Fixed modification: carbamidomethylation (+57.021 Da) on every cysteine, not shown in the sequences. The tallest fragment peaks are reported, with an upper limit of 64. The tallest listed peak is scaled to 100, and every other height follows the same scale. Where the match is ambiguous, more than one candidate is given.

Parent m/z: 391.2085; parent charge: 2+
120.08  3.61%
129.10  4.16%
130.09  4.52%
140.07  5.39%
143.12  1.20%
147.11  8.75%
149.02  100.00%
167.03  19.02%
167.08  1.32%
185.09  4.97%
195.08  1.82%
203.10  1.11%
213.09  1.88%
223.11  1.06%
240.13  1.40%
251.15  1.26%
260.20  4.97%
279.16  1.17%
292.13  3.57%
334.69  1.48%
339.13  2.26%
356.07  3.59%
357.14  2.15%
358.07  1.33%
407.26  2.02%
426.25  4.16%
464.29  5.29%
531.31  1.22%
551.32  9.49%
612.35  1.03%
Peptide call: ETSGFIK
Chance of being right: 99%
Modified residues: none
Chemical formula: C35H56N8O12
Calculated monoisotopic mass: 780.4018 Da
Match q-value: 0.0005
Measured neutral mass: 780.402 Da
Annotated peaks: 147.11 (y1), 260.20 (y2), 407.26 (y3), 464.29 (y4), 551.32 (y5), 129.10 (y1-H2O), 130.09 (y1-NH3), 213.09 (b2-H2O), 357.14 (b4-H2O), 203.10 (a2), 292.13 (SGF internal), 120.08 (imm F)

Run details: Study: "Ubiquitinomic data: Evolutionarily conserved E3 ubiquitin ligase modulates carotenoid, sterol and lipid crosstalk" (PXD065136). Organism: Phaffia rhodozyma. Conditions of this sample: strain: CBS 6938; material: cells; time: 12 h culture; extract: K-ε-GG ubiquitin remnant peptide enrichment. Protease: trypsin. Fragmentation by HCD; spectra measured on Q Exactive HF-X.